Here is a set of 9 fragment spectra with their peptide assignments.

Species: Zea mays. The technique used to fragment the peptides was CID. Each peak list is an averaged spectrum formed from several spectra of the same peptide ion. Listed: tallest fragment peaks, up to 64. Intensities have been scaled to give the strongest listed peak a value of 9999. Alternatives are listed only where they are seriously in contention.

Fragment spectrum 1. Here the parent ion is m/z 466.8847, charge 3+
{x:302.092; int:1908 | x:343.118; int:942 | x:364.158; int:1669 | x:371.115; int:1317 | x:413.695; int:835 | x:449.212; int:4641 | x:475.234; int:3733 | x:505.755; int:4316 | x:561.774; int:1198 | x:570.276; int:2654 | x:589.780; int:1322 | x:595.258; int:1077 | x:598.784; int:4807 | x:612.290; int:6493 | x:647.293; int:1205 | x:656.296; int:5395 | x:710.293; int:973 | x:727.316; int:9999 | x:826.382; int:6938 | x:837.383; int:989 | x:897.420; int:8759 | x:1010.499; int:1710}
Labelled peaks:
302.092,N[+0.9840]GE internal
364.158,y(5)^2+
371.115,b(4)-H2O
413.695,y(6)^2+
449.212,y(7)^2+
475.234,y(3)
505.755,y(8)^2+
570.276,y(9)^2+
589.780,y(10)-H2O^2+
595.258,y(4)-NH3
598.784,y(10)^2+
612.290,y(4)
647.293,y(11)-H2O^2+
656.296,y(11)^2+
710.293,y(5)-NH3
727.316,y(5)
826.382,y(6)
897.420,y(7)
1010.499,y(8)
Plausible peptides:
1) SN[+0.9840]GEIAVDHYHR - 99%

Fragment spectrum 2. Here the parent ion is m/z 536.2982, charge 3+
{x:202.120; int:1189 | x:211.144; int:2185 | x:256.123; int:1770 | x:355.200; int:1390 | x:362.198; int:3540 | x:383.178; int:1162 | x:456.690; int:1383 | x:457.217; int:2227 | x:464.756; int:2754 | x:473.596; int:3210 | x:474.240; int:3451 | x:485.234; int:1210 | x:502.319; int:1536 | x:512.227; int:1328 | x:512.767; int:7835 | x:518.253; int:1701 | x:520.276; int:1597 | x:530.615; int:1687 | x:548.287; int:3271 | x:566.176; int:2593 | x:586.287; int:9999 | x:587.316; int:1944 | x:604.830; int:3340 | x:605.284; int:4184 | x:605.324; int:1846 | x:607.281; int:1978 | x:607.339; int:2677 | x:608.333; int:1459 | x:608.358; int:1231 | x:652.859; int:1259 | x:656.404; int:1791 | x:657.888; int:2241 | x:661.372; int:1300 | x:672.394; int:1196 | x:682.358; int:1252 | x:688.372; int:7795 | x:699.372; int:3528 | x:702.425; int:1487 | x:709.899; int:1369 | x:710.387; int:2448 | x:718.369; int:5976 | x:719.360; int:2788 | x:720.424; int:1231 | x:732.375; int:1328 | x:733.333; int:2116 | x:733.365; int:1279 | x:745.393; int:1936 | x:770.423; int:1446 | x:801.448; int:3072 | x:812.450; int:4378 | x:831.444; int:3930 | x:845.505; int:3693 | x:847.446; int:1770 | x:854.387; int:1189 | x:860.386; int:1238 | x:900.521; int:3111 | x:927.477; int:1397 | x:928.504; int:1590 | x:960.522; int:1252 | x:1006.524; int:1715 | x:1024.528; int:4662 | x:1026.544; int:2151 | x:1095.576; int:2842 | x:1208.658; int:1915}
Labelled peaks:
362.198,y(4)
473.596,y(14)^3+
512.767,y(10)^2+
530.615,prec-NH3^3+
548.287,y(11)^2+
586.287,y(6)
604.830,y(12)^2+
605.324,y(12)^2+ isotope
607.339,PILAPD internal
608.333,PILAPD internal isotope
652.859,y(13)-NH3^2+
661.372,y(13)^2+
682.358,y(7)-NH3
699.372,y(7)
709.899,y(14)^2+
812.450,y(8)
927.477,y(9)
1006.524,y(10)-H2O
1024.528,y(10)
1095.576,y(11)
1208.658,y(12)
Plausible peptides:
1) STPILAPDLLSHASGK - 99%

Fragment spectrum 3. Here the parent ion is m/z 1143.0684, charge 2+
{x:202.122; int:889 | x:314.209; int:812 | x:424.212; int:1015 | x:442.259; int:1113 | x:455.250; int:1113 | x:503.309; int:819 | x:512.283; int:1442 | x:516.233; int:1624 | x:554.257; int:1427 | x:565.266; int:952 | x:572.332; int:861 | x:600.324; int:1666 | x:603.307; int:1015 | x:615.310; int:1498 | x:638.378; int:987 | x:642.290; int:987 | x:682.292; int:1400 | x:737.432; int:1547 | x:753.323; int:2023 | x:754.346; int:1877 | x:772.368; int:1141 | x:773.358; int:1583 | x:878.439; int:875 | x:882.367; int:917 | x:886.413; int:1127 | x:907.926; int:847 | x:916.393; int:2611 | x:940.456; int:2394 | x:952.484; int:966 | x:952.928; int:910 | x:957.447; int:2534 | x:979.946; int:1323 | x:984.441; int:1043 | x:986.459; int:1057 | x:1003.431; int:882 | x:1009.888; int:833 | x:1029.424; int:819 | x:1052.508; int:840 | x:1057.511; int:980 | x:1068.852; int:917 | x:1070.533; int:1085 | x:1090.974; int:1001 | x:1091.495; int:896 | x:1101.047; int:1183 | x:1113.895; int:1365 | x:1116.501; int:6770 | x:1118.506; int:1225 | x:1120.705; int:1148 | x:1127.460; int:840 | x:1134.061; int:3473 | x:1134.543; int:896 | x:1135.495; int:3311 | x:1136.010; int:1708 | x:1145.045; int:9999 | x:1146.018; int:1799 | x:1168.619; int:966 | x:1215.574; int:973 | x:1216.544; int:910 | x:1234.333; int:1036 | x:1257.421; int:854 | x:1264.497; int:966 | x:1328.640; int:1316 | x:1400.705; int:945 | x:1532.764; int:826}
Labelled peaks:
314.209,b(3)
424.212,y(3)
572.332,a(7)
600.324,b(7)
682.292,y(5)
753.323,y(6)
754.346,b(9)-H2O
772.368,b(9)
886.413,b(10)
916.393,y(7)
957.447,b(11)
986.459,y(19)^2+
1052.508,b(12)-H2O
1070.533,b(12)
1116.501,y(9)
1134.061,prec-H2O^2+
1134.543,prec-NH3^2+
1215.574,y(10)
1328.640,y(11)
1532.764,b(16)
Plausible peptides:
1) SLLSAGAGDNALVSIYAEENYK - 99%

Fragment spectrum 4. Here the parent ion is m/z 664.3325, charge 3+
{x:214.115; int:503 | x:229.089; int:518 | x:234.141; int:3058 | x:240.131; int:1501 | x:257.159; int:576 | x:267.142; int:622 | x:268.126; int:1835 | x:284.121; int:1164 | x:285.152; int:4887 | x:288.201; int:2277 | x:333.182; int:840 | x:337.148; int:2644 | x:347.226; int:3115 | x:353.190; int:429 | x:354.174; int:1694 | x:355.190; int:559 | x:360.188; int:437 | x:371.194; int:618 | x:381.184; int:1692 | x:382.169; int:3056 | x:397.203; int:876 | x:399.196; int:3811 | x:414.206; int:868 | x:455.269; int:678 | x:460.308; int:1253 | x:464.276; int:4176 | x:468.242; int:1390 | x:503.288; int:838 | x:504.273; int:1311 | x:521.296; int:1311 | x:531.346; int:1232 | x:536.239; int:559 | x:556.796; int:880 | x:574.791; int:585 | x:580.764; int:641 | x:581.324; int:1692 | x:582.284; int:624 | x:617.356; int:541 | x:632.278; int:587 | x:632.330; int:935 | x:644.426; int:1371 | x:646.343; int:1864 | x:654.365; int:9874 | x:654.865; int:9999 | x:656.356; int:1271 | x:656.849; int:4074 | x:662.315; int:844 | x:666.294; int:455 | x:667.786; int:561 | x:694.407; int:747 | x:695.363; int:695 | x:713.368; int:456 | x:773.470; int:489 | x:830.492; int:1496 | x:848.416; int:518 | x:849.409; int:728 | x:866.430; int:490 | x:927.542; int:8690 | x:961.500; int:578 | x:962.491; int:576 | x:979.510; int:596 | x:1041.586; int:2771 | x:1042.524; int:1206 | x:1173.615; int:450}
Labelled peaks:
333.182,y(3)
355.190,b(4)
503.288,y(5)
580.764,y(12)^2+
632.330,y(6)
1042.524,b(11)-H2O
Plausible peptides:
1) SAPVYITVGDGGNQEGLASR - 90%

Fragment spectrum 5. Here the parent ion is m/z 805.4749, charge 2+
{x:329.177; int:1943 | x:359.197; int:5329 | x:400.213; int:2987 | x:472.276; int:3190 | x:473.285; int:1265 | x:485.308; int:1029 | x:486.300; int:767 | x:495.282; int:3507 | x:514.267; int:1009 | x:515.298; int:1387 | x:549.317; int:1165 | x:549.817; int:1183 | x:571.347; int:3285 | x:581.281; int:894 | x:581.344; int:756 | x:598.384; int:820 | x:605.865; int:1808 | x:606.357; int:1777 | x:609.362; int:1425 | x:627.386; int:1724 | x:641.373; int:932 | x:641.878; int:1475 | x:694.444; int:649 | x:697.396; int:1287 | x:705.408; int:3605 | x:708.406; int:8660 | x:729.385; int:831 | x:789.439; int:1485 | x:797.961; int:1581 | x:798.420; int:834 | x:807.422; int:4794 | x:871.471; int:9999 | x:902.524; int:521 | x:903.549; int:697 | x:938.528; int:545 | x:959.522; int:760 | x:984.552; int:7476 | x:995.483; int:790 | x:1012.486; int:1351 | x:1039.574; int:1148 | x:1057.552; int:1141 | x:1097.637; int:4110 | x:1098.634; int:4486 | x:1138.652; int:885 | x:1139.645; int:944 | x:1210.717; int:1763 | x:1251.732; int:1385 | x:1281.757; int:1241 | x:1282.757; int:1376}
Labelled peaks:
329.177,b(3)
359.197,y(3)
400.213,b(4)
472.276,y(4)
473.285,y(4) isotope
495.282,b(5)-H2O
549.317,y(9)^2+
549.817,y(9)^2+ isotope
571.347,y(5)
605.865,y(10)^2+
606.357,y(10)^2+ isotope
609.362,b(6)-NH3
641.373,y(11)^2+
705.408,y(12)^2+
708.406,y(6)
871.471,y(7)
902.524,b(8)
984.552,y(8)
1039.574,b(9)
1097.637,y(9)
1098.634,y(9) isotope
1138.652,b(10)
1139.645,b(10) isotope
1210.717,y(10)
1251.732,b(11)
1281.757,y(11)
1282.757,y(11) isotope
Plausible peptides:
1) SLQALLLYHVLPSR - 99%

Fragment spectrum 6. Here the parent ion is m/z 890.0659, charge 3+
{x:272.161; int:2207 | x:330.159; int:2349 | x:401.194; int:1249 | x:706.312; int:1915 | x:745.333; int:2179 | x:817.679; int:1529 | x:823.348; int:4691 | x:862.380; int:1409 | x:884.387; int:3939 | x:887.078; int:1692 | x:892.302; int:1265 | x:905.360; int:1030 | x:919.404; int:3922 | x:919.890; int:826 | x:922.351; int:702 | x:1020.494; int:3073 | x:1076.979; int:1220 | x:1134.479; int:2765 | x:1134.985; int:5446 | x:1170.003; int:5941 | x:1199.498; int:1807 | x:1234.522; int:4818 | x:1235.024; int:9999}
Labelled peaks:
272.161,y(2)
330.159,b(3)
401.194,b(4)
706.312,y(6)
823.348,y(22)^3+
884.387,prec-NH3^3+
919.404,y(16)^2+
1076.979,y(19)^2+
1134.479,y(20)^2+
1134.985,y(20)^2+ isotope
1170.003,y(21)^2+
1234.522,y(22)^2+
1235.024,y(22)^2+ isotope
Plausible peptides:
1) SIEADDSLDYAANLSHM[+15.9949]LGFDDPR - 90%

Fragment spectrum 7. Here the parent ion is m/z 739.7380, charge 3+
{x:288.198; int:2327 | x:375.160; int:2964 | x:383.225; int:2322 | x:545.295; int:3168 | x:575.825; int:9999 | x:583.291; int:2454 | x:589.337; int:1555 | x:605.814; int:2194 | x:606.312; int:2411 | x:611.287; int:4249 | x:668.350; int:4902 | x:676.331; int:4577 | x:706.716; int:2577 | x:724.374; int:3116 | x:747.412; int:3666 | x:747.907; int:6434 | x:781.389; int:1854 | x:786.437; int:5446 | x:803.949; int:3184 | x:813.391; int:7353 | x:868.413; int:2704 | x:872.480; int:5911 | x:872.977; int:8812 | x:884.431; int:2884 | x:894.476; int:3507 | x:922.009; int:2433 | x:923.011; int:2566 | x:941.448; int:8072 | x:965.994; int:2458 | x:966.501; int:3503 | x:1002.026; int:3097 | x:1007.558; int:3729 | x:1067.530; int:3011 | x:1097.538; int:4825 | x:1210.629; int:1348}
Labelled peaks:
288.198,y(2)
375.160,b(3)
545.295,y(4)
583.291,a(5)
589.337,b(11)^2+
605.814,y(11)^2+
606.312,y(11)^2+ isotope
611.287,b(5)
668.350,y(18)^3+
676.331,y(5)
724.374,b(6)
747.412,y(14)^2+
747.907,y(14)^2+ isotope
781.389,b(7)
803.949,y(15)^2+
813.391,y(6)
872.480,y(16)^2+
872.977,y(16)^2+ isotope
884.431,y(7)
894.476,b(8)
922.009,y(17)^2+
941.448,y(8)
1002.026,y(18)^2+
1007.558,b(9)
1097.538,y(10)
1210.629,y(11)
Plausible peptides:
1) TLC[+57.0215]VHLGLLLGVGAHMQELR - 99%

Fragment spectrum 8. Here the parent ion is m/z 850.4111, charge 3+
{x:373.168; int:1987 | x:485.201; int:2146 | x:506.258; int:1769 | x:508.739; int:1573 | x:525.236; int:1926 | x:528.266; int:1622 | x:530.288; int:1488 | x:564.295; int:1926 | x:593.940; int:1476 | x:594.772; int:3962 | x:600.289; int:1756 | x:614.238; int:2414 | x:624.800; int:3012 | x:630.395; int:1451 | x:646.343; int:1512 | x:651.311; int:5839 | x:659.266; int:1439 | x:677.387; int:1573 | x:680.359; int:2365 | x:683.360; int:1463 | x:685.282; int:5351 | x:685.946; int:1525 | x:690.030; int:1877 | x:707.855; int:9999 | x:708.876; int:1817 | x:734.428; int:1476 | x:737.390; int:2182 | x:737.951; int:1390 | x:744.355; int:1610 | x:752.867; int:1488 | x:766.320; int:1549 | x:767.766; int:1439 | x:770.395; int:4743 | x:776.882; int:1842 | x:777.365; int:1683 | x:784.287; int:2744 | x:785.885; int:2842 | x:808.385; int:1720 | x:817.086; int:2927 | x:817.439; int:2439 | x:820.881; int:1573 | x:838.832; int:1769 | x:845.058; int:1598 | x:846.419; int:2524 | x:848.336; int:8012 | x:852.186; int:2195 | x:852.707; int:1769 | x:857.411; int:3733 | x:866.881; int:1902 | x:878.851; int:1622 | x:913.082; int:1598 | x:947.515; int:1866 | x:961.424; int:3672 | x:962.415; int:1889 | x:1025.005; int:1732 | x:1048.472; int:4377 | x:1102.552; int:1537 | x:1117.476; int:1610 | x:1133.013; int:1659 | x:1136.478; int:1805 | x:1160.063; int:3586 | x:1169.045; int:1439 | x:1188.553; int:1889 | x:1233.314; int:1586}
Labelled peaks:
485.201,y(5)
600.289,b(6)
614.238,y(6)
624.800,y(12)^2+
685.282,y(7)
770.395,b(8)
848.336,y(8)
857.411,b(9)
961.424,y(9)
962.415,y(9) isotope
1048.472,y(10)
1117.476,y(11)-H2O
1188.553,b(12)
Plausible peptides:
1) TLAENAGLSAMEIISSLYAEHASGN - 90%

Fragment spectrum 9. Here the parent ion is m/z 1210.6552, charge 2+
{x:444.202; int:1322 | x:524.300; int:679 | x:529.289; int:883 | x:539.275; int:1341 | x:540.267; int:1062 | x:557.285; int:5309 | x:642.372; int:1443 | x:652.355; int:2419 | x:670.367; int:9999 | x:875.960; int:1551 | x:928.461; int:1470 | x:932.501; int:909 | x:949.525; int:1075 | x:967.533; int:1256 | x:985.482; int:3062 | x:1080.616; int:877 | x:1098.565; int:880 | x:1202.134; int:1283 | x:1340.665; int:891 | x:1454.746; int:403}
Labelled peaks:
444.202,b(4)
529.289,a(5)
539.275,b(5)-H2O
557.285,b(5)
642.372,a(6)
652.355,b(6)-H2O
670.367,b(6)
875.960,y(16)^2+
928.461,y(8)
932.501,y(17)^2+
949.525,b(9)-H2O
967.533,b(9)
985.482,y(9)
1080.616,b(10)
1098.565,y(10)
1202.134,prec-NH3^2+
1340.665,y(12)
Plausible peptides:
1) SLQDLLPSIINQLGPDNLDNLK - 90%